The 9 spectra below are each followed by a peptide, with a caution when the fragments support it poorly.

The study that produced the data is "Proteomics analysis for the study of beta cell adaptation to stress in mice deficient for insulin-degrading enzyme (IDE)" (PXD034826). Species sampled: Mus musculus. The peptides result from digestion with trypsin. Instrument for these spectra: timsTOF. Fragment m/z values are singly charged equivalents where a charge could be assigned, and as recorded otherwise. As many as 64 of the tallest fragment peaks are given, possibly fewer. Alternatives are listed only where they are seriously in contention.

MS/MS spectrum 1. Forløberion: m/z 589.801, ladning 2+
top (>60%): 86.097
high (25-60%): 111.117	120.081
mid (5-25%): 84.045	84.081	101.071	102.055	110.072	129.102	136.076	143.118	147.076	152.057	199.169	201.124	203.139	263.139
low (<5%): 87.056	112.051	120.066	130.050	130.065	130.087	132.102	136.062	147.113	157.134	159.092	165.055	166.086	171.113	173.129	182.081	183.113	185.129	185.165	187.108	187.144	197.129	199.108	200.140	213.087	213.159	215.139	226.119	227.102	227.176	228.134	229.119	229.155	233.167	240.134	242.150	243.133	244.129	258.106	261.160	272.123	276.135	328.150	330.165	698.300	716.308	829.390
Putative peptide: ISEIEDAAFLA - speculative, 30%
Peak annotations: imm. L/I at 86.097, imm. F at 120.081, imm. E at 102.055, imm. E-H2O at 84.045, y2 at 203.139, b2 at 201.124, a2 at 173.129, internal DAA at 258.106, y2-H2O at 185.129, b2-H2O at 183.113, b8 at 829.390, b3 at 330.165

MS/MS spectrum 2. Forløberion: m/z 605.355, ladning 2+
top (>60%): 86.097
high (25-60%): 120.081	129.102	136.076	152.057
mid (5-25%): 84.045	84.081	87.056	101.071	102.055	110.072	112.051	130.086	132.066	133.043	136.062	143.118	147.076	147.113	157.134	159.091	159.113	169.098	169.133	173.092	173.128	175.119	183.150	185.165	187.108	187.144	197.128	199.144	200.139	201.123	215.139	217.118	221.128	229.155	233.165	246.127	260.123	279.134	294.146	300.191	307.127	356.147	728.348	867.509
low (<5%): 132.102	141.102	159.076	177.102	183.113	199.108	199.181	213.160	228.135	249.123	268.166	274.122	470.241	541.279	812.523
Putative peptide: KVVPC[Carbamidomethyl]LVAPVAG - tentative, 50%
Peak annotations: imm. L/I at 86.097, imm. K-NH3 at 84.081, y2 at 147.076, b8 at 867.509, imm. C(cam) at 133.043, y3-H2O at 228.135

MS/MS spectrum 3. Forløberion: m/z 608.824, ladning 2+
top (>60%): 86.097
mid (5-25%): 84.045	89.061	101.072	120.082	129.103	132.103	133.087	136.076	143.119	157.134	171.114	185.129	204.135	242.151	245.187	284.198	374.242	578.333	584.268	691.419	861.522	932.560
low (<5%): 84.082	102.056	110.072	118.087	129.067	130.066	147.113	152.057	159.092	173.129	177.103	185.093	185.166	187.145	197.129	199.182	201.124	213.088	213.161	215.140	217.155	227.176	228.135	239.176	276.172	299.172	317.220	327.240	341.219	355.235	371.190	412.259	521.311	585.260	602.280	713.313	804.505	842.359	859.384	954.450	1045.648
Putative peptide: ETSGNLEQLLL - fair, 80%
Peak annotations: imm. L/I at 86.097, y2 at 245.187, imm. Q at 101.072, y1 at 132.103, imm. E-H2O at 84.045, b6-H2O at 584.268, a1 at 102.056, internal QLL at 355.235, internal LEQ at 371.190, b8 at 859.384, y2-H2O at 227.176, b7-H2O at 713.313, b9-H2O at 954.450, b6-NH3 at 585.260, b8-NH3 at 842.359, b2-H2O at 213.088, b6 at 602.280

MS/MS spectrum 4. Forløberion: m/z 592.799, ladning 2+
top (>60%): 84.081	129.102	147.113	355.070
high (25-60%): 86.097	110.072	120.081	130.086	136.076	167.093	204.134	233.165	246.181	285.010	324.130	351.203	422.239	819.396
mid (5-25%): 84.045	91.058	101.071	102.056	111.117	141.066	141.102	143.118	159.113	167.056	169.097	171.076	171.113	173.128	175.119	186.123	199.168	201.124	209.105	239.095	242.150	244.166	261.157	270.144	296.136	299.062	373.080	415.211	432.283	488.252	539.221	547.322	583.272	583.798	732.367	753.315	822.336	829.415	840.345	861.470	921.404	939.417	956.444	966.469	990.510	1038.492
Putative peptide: H[Carbamidomethyl]ESQVDSVVK - fair, 65%; or [Carbamidomethyl]-HESQVDSVVK - speculative, 25%
Source protein: Receptor expression-enhancing protein 5 (Reep5, Q60870)
Organism: Mus musculus
Peak annotations (top candidate): y1-H2O at 129.102, y1 at 147.113, imm. K-NH3 at 84.081, a1 at 167.093, y1-NH3 at 130.086, imm. H at 110.072, b2 at 324.130, y2 at 246.181, b8 at 939.417, b7-H2O at 822.336, b7 at 840.345, y8 at 861.470, imm. E at 102.056, imm. E-H2O at 84.045, imm. Q at 101.071, b6 at 753.315, a2 at 296.136, y4 at 432.283, b8-H2O at 921.404, y9 at 990.510, parent-H2O++ at 583.798, b4 at 539.221, b9 at 1038.492

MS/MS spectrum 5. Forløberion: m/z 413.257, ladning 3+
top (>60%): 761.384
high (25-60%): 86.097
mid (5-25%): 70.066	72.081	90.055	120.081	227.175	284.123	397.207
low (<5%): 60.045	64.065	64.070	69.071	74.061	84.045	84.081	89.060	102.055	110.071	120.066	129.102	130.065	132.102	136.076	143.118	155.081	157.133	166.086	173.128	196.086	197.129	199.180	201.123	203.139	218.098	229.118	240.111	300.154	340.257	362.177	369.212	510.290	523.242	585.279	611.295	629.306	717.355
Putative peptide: no reliable match

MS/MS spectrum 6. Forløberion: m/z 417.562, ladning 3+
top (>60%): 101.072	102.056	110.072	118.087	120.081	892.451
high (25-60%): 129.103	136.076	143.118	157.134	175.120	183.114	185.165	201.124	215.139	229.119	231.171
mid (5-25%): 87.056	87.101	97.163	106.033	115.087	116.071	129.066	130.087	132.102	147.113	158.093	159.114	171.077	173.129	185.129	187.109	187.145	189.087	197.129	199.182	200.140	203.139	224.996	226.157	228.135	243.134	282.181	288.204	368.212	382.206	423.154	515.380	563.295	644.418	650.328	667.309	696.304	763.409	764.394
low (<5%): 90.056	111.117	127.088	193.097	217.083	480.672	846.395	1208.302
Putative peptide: KPHAESLELQV - firm, 99%
Elemental formula: C55H91N15O18
Source protein: Extended synaptotagmin-1 (Esyt1, Q3U7R1)
Organism: Mus musculus
Peak annotations: b8 at 892.451, y1 at 118.087, imm. Q at 101.072, imm. H at 110.072, imm. E at 102.056, y2-NH3 at 229.119, b7 at 763.409, y2-H2O at 228.135, b2 at 226.157, b6 at 650.328, b5 at 563.295, b7++ at 382.206

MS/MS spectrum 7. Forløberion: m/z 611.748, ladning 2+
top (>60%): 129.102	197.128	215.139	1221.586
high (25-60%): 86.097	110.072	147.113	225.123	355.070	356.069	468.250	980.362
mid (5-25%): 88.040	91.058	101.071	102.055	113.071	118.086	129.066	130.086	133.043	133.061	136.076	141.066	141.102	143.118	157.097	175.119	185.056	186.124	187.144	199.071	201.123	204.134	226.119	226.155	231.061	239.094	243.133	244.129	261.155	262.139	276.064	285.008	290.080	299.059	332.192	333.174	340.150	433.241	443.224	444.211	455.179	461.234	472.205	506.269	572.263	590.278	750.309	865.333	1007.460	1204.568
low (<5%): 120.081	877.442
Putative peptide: ELDDC[Carbamidomethyl]EQ[Deamidated]ANK - fair, 75%; or ELDDC[Carbamidomethyl]EQAN[Deamidated]K - speculative, 20%
Source protein: ERO1-like protein beta (Ero1b, Q8R2E9)
Organism: Mus musculus
Peak annotations (top candidate): a2 at 215.139, y1-H2O at 129.102, imm. L/I at 86.097, y8 at 980.362, y1 at 147.113, b2-H2O at 225.123, y6 at 750.309, y2 at 261.155, a1 at 102.055, y1-NH3 at 130.086, y3 at 332.192, y7 at 865.333, imm. C(cam) at 133.043, imm. D at 88.040, y5 at 590.278, y4 at 461.234, b3-H2O at 340.150, b2 at 243.133, b4-H2O at 455.179, internal DD at 231.061, y2-NH3 at 244.129, internal C[Carbamidomethyl]E at 290.080, y5-H2O at 572.263, internal DC[Carbamidomethyl] at 276.064, y4-H2O at 443.224, y4-NH3 at 444.211

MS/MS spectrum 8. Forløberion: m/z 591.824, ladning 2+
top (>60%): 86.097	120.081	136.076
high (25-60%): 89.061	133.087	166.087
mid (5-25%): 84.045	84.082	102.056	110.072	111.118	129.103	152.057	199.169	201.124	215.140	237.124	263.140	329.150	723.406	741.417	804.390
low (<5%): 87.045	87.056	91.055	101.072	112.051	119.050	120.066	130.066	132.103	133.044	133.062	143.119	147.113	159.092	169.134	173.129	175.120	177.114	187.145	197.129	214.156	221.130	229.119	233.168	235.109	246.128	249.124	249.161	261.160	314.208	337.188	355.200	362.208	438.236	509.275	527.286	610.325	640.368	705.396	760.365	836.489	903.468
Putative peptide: LPVGTTATLYF - tentative, 60%
Peak annotations: imm. Y at 136.076, imm. L/I at 86.097, imm. F at 120.081, y1 at 166.087, b8-H2O at 723.406, y2 at 329.150, b8 at 741.417, internal TL at 215.140, internal TL-CO at 187.145, internal PVGTTA at 527.286, internal PV at 197.129, internal PVGT at 355.200, b9-H2O at 836.489, b7 at 640.368, internal PV-CO at 169.134

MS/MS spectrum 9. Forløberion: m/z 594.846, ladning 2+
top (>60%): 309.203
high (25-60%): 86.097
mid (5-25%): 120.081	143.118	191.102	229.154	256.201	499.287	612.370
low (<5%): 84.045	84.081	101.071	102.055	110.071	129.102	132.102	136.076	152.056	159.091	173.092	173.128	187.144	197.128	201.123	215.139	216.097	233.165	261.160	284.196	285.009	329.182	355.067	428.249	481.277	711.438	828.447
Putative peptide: [Carbamidomethyl]-ALEESLKITK - speculative, 30%
Peak annotations: imm. L/I at 86.097, y1-H2O at 129.102, imm. E-H2O at 84.045, a1 at 101.071, imm. E at 102.055, imm. K-NH3 at 84.081, b7 at 828.447